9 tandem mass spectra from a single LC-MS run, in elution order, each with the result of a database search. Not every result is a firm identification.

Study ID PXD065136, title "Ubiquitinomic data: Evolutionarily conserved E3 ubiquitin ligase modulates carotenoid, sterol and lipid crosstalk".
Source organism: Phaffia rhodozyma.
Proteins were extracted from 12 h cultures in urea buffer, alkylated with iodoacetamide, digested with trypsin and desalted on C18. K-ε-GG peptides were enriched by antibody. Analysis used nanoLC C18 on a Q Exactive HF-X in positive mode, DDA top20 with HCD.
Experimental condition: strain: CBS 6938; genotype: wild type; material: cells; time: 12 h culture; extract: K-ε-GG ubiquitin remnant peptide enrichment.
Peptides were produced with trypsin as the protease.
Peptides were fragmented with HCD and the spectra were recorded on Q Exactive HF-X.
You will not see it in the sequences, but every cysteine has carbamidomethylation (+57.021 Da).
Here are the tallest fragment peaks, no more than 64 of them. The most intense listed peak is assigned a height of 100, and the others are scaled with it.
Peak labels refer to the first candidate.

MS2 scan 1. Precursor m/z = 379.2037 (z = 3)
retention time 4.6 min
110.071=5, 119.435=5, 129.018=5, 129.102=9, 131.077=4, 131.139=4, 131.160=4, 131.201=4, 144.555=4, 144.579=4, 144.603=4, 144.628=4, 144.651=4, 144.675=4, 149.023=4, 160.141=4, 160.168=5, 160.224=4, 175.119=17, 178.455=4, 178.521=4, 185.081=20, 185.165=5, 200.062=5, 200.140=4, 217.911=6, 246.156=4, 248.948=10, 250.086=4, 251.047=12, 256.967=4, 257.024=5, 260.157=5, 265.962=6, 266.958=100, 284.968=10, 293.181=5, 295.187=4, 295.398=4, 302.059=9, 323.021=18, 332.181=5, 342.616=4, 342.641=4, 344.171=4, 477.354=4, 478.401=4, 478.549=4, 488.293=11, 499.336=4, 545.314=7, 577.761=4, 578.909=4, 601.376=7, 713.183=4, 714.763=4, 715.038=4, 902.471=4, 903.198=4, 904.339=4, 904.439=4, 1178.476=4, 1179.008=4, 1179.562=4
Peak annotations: no ion series assigned
Match: no reliable match

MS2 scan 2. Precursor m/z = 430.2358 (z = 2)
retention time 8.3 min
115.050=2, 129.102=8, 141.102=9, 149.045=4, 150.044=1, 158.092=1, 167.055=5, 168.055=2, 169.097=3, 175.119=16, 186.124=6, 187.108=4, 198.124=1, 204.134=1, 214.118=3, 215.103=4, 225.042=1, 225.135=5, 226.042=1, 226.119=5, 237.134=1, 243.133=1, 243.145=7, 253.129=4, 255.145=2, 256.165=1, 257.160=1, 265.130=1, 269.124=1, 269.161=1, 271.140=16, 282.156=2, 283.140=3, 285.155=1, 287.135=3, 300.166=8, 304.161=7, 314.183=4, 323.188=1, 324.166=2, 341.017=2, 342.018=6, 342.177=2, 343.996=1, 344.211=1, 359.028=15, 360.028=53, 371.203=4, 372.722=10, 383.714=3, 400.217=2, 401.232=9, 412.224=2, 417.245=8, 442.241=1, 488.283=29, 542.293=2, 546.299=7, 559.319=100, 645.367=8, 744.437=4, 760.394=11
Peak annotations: 158.09 [y1-NH3] | 175.12 [y1] | 187.11 [a2] | 215.10 [b2] | 257.16 [y4-H2O^2] | 287.14 [y2-NH3] | 304.16 [y2] | 314.18 [y6-H2O^2] | 323.19 [y6^2] | 372.72 [y7^2] | 645.37 [y6] | 744.44 [y7]
Match: DVGGVKER
Probability correct: 45%

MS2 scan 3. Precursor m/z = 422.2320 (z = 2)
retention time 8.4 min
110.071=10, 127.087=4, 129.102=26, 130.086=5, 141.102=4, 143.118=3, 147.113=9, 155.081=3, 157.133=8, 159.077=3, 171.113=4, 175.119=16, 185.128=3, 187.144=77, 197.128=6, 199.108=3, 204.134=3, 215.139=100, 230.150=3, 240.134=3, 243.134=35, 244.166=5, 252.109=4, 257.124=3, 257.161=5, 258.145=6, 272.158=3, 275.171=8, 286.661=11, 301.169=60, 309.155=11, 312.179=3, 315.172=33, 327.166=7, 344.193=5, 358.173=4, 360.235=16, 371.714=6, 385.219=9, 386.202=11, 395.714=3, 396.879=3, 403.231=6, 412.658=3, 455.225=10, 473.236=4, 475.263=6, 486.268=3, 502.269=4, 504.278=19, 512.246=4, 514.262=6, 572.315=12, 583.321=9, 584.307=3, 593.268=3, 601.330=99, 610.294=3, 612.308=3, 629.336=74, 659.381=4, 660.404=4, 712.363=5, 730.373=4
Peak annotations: 129.10 [y1-H2O] | 130.09 [y1-NH3] | 147.11 [y1] | 171.11 [int. PT-CO] | 199.11 [int. PT] | 215.14 [a2] | 243.13 [b2] | 257.12 [int. QQ] | 257.16 [y2-H2O] | 258.15 [y2-NH3] | 275.17 [y2] | 301.17 [y5^2] | 309.16 [int. PTQ-H2O] | 327.17 [int. PTQ] | 358.17 [int. TQQ] | 385.22 [y3-H2O] | 386.20 [y3-NH3] | 403.23 [y3] | 455.23 [int. PTQQ] | 486.27 [y4-H2O] | 504.28 [y4] | 583.32 [y5-H2O] | 584.31 [y5-NH3] | 601.33 [y5] | 712.36 [y6-H2O] | 730.37 [y6]
Match: LEPTQQK
Probability correct: 99%
Calculated monoisotopic mass: 842.4498 Da
Protein match: phosphopyruvate hydratase (A0A0F7SMS0)

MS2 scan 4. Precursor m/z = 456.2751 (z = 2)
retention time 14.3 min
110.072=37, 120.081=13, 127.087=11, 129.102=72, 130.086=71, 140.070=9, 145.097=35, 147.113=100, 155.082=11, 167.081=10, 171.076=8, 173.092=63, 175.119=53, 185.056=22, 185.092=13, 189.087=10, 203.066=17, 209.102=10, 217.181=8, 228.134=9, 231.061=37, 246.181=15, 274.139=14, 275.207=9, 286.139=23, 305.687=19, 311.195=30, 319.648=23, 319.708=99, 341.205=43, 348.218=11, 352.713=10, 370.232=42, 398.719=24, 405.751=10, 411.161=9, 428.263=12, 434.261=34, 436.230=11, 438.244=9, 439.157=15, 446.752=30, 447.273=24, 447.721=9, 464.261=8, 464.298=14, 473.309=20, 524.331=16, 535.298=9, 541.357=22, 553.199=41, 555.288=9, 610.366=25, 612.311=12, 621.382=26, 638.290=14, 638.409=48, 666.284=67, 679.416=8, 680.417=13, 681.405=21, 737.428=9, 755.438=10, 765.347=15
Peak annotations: 145.10 [a2] | 155.08 [b2-H2O] | 173.09 [b2] | 175.12 [y1] | 274.14 [b3] | 311.20 [y5-NH3^2] | 319.71 [y5^2] | 370.23 [y6^2] | 405.75 [y7^2] | 447.27 [precursor-H2O^2] | 464.30 [int. PPLR] | 524.33 [y4-NH3] | 541.36 [y4] | 621.38 [y5-NH3] | 638.41 [y5] | 737.43 [b7]
Match: TATPPLRR
Probability correct: 80%
Likely interfering peptide: DDAHNLVK (2+), giving 147.11 [y1] | 231.06 [b2] | 246.18 [y2] | 439.16 [b4] | 473.31 [y4] | 553.20 [b5] | 610.37 [y5] | 666.28 [b6] | 681.41 [y6] | 765.35 [b7]

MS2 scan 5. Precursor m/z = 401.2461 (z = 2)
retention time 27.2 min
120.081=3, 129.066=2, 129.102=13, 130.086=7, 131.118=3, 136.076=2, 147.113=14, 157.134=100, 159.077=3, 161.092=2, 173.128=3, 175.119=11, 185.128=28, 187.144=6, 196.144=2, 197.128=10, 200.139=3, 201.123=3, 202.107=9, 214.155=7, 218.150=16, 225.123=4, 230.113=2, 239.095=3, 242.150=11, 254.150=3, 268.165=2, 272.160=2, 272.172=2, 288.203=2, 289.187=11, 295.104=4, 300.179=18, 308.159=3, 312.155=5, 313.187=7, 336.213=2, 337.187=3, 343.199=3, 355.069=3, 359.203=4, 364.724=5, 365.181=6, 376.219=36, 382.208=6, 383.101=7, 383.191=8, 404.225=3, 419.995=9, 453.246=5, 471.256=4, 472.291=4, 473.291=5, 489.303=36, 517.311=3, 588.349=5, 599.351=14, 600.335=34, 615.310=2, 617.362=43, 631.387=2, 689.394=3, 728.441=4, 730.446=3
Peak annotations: 129.10 [y1-H2O] | 130.09 [y1-NH3] | 147.11 [y1] | 157.13 [a2] | 159.08 [int. SA] | 185.13 [b2] | 200.14 [y2-H2O] | 201.12 [y2-NH3] | 214.16 [int. LQ-CO] | 218.15 [y2] | 230.11 [int. SAA] | 242.15 [int. LQ] | 272.16 [y3-NH3] | 289.19 [y3] | 300.18 [y6-H2O^2] | 313.19 [b3] | 343.20 [int. ISAA] | 376.22 [y4] | 489.30 [y5] | 599.35 [y6-H2O] | 600.34 [y6-NH3] | 617.36 [y6] | 730.45 [y7]
Match: ALQISAAK
Probability correct: 99%
Calculated monoisotopic mass: 800.4756 Da
Protein match: 40S ribosomal protein S7 (A0A0F7SW97)

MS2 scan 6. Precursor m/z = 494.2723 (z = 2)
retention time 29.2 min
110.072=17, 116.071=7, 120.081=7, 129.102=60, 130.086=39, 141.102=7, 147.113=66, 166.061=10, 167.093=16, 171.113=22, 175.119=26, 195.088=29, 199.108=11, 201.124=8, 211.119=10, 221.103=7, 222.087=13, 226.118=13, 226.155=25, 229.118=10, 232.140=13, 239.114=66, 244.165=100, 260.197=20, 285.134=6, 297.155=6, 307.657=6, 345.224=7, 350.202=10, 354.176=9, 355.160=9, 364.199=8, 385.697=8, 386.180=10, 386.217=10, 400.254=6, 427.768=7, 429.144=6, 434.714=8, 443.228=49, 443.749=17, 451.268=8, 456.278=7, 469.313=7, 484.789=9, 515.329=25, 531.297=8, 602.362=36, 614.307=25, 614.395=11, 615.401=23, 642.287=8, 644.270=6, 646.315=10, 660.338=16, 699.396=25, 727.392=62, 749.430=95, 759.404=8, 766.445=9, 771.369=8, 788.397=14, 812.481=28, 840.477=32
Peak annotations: 110.07 [immonium H] | 120.08 [immonium F] | 175.12 [y1] | 211.12 [a2] | 221.10 [b2-H2O] | 239.11 [b2] | 386.18 [b3] | 443.75 [y7^2] | 515.33 [y4] | 602.36 [y5] | 749.43 [y6]
Match: THFSQIVR
Probability correct: 90%
Calculated monoisotopic mass: 986.5298 Da
Protein match: IRF-2-binding protein CELTIX-1, contains BROMO domain (A0A0F7SFD4)
Likely interfering peptide: TPQEMGVPK (2+), giving 147.11 [y1] | 199.11 [b2] | 244.17 [y2] | 400.25 [y4] | 531.30 [y5] | 644.27 [b6] | 660.34 [y6] | 788.40 [y7]

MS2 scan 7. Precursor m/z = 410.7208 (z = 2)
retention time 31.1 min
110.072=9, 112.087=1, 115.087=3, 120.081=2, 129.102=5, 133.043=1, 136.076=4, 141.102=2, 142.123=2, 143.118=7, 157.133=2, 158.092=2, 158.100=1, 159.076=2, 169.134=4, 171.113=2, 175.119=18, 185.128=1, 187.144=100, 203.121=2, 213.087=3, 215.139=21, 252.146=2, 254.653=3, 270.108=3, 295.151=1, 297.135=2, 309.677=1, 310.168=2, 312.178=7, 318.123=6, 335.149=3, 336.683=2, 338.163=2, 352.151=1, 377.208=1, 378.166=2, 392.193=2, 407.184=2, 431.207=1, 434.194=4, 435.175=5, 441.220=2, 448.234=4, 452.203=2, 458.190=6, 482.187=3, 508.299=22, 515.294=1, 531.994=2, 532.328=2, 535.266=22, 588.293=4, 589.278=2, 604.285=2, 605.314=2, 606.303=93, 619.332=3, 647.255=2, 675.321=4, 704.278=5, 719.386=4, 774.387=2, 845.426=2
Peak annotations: 112.09 [immonium R-NH3] | 133.04 [immonium C(cam)] | 157.13 [int. LA-CO] | 158.09 [y1-NH3] | 159.08 [int. AS] | 175.12 [y1] | 185.13 [int. LA] | 187.14 [a2] | 215.14 [b2] | 318.12 [y2-NH3] | 335.15 [y2] | 431.21 [y3-NH3] | 448.23 [y3] | 535.27 [y4] | 588.29 [y5-H2O] | 589.28 [y5-NH3] | 606.30 [y5] | 719.39 [y6]
Match: TLASLCR
Probability correct: 98%
Calculated monoisotopic mass: 819.4273 Da
Protein match: COP9 signalosome complex subunit 4 (A0A0F7SL75)

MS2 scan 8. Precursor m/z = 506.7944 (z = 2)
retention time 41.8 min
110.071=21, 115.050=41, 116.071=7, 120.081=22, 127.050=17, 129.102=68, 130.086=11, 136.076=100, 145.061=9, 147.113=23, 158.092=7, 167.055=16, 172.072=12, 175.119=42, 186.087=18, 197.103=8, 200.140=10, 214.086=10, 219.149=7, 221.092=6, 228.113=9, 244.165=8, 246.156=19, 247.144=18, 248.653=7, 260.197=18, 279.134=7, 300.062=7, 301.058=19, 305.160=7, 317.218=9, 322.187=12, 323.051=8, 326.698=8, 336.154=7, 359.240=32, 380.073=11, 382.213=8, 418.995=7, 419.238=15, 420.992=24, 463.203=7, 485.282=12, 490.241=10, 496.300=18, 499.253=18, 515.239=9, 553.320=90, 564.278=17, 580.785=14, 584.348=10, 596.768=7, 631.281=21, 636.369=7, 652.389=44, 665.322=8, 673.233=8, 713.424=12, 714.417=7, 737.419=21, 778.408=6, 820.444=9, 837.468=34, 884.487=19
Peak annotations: 120.08 [immonium F] | 129.10 [y1-H2O] | 130.09 [y1-NH3] | 136.08 [immonium Y] | 147.11 [y1] | 260.20 [y2] | 317.22 [y3] | 636.37 [y6] | 737.42 [y7] | 884.49 [y8]
Match: KFTGYVGLK
Probability correct: 90%
Calculated monoisotopic mass: 1011.5753 Da
Protein match: ubiquitinyl hydrolase 1 (A0A0F7SHM3)

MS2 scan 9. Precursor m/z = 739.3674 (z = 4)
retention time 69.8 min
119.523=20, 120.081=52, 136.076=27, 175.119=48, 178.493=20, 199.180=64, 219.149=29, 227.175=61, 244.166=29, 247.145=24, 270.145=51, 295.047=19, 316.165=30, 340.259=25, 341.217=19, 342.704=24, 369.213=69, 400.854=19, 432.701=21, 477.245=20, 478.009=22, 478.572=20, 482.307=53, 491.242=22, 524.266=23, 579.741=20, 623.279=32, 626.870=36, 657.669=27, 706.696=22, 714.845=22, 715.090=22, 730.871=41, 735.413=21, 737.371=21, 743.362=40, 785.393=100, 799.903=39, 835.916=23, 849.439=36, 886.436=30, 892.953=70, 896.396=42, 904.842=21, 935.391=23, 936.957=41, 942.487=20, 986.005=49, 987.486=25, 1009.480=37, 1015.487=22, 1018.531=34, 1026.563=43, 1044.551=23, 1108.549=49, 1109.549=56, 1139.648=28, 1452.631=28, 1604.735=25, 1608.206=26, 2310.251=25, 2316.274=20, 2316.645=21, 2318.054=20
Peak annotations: 120.08 [immonium F] | 136.08 [immonium Y] | 175.12 [y1] | 432.70 [b8-H2O^2] | 491.24 [b9^2] | 735.41 [y6] | 785.39 [y14^2] | 835.92 [y15^2] | 886.44 [y16^2] | 936.96 [y17^2] | 987.49 [y18^2] | 1018.53 [y9]
Match: K(gg)DATHAGSVTTTTPYGPHPADFLSNVR
Probability correct: 90%
Calculated monoisotopic mass: 2953.4318 Da
Protein match: homocitrate synthase (A0A0F7SHU4)